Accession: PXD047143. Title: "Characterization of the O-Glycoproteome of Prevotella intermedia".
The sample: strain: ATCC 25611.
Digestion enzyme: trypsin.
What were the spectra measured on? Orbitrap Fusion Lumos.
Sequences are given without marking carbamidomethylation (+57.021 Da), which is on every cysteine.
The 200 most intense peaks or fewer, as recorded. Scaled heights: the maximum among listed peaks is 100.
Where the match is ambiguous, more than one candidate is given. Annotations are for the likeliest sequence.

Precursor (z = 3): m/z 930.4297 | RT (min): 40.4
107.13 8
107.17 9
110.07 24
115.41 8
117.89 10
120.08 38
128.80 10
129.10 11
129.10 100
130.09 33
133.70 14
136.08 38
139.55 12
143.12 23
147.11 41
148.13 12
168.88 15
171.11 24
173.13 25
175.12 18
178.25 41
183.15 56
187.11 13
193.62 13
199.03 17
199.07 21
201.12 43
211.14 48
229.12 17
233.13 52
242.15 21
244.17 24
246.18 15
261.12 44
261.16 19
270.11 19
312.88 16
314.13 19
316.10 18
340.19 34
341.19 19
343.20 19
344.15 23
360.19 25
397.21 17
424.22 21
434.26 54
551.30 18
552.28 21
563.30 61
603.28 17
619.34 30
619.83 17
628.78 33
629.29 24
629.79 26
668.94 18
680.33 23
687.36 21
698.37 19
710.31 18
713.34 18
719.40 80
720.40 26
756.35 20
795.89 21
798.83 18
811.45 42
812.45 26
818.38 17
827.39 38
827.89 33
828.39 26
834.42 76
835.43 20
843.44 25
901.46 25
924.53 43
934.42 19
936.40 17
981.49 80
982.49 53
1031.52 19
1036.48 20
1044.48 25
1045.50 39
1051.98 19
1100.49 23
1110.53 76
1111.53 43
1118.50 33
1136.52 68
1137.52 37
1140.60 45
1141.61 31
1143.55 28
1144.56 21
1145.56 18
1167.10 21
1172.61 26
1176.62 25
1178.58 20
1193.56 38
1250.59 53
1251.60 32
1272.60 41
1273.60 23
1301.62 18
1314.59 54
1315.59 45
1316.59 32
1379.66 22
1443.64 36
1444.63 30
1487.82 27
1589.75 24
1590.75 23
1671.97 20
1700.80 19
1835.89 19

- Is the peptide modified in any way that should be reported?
  Yes, the peptide has oxidation on M3 and oxidation on M15.

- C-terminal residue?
  That is lysine (K).

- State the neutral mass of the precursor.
  In daltons, 2788.267, from (m/z − 1.00728) × 3.

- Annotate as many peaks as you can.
  147.11 y1 +K | 246.18 y2 +V | 434.26 y4 +ST | 563.30 y5 +E | 719.40 y7 +GV | 834.42 y8 +D | 981.49 y9 +F | 1110.53 y10 +E | 1314.59 y12 +GM(ox) | 1443.64 y13 +E | 827.39 y15^2+ +PL | 201.12 b2 +LS | 934.42 b8 | 1136.52 b10 +TT | 129.10 y1-H2O | 130.09 y1-NH3 | 1193.56 y11-CH4SO | 1250.59 y12-CH4SO | 818.38 y15-H2O^2+ | 1118.50 b10-H2O | 173.13 a2 | 340.19 internal PLE | 397.21 internal PLEG | 120.08 imm(F) | 720.40 y7 iso1 | 827.89 y15^2+ iso1 | 828.39 y15^2+ iso2 | 835.43 y8 iso1 | 982.49 y9 iso1 | 1111.53 y10 iso1 | 1137.52 b10 iso1 | 1251.60 y12-CH4SO iso1 | 1315.59 y12 iso1 | 1316.59 y12 iso2 | 1444.63 y13 iso1

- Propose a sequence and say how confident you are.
  LSM(ox)DDKIDTTPLEGM(ox)EFDGVESTVK
Conf.: 99%

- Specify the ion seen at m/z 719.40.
  You are looking at y7 at m/z 719.40, which corresponds to the last 7 residues (GVESTVK), charge 1+.

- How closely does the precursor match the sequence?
  Calculated m/z 930.4296 implies an error of +0.1 ppm.